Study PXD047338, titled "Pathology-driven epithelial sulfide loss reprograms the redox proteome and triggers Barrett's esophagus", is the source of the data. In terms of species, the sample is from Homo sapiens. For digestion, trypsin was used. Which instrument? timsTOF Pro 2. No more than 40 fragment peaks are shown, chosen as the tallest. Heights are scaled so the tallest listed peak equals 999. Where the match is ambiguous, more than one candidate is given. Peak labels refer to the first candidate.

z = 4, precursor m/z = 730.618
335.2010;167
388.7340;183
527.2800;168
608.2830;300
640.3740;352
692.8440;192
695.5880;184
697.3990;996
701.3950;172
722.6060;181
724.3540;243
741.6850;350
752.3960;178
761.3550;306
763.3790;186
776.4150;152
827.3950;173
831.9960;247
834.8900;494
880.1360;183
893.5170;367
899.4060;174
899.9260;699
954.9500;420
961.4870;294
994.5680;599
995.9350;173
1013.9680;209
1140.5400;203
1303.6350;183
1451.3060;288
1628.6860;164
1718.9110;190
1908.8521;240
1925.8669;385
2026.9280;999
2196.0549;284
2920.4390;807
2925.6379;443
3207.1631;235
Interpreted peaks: 961.4870 = y8 | 1303.6350 = y11 +DNL | 761.3550 = y12++ +W[Dioxidation] | 834.8900 = y13++ +F | 899.4060 = y14++ +E | 1925.8669 = y15 +Q | 2026.9280 = y16 +T | 1013.9680 = y16++ | 741.6850 = y18+++ +PV | 1140.5400 = y19++ +G | 527.2800 = b4 | 640.3740 = b5 +L | 697.3990 = b6 +G | 893.5170 = b8 +PV | 994.5680 = b9 +T | 1908.8521 = y15-NH3
ID: LREQLGPVTQEFW[Dioxidation]DNLEKETEGLR
Certainty: 40%
Could also be: -
Precursor neutral mass: 2918.443 Da